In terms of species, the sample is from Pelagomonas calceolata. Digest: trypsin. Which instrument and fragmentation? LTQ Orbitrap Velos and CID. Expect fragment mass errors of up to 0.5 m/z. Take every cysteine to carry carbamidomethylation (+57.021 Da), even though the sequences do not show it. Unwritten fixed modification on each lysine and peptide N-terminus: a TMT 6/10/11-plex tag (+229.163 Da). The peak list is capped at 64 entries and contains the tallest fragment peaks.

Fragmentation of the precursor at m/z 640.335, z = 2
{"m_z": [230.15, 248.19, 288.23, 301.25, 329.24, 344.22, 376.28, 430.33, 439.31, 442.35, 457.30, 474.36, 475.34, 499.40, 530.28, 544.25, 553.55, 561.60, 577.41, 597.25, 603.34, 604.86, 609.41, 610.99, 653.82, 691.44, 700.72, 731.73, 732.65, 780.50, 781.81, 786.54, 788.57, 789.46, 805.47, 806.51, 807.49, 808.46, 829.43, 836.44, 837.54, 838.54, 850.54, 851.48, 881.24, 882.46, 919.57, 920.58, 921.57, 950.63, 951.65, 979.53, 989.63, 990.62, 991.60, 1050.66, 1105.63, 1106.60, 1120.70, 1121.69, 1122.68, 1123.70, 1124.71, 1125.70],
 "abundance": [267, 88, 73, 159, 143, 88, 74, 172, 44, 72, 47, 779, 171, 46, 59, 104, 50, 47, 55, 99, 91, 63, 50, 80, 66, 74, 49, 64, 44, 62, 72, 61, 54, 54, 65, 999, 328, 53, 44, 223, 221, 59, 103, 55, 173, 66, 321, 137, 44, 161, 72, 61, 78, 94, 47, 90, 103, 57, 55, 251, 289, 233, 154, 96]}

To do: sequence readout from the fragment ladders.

Neutral mass 1278.655 Da (precursor m/z 640.335, 2+).

y series, read from the C-terminus, beginning at water plus a proton (19.018):
y? 474.36: +455.34 = a stretch of undetermined residues
y? 850.54: +376.18 = a stretch of undetermined residues
y? 979.53: +128.99 = E
Mass difference, last y ion to MH+: 300.13 = A with the terminal +229.16

b series read N-terminus first; origin at a proton (1.007):
b1 301.25: +300.24 = A with the terminal +229.16
b2 430.33: +129.08 = E
b3 577.41: +147.08 = F
b4 691.44: +114.03 = N
b5 806.51: +115.07 = D
b6 919.57: +113.06 = L/I
b7 1105.63: +186.06 = W
From the last b ion to the whole peptide (MH+, less water): 156.02 = R

The match is the peptide AEFNDLWR. Its calculated mass is 1278.656 Da. These steps cannot tell L from I.

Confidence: 99%
Labelled peaks:
301.25  b1
344.22  y2-17
430.33  b2
457.30  y3-17
474.36  y3
475.34  y3 isotope
577.41  b3
691.44  b4
788.57  b5-18
789.46  b5-17
806.51  b5
807.49  b5 isotope
850.54  y6
851.48  y6 isotope
919.57  b6
920.58  b6 isotope
979.53  y7
1105.63  b7
1106.60  b7 isotope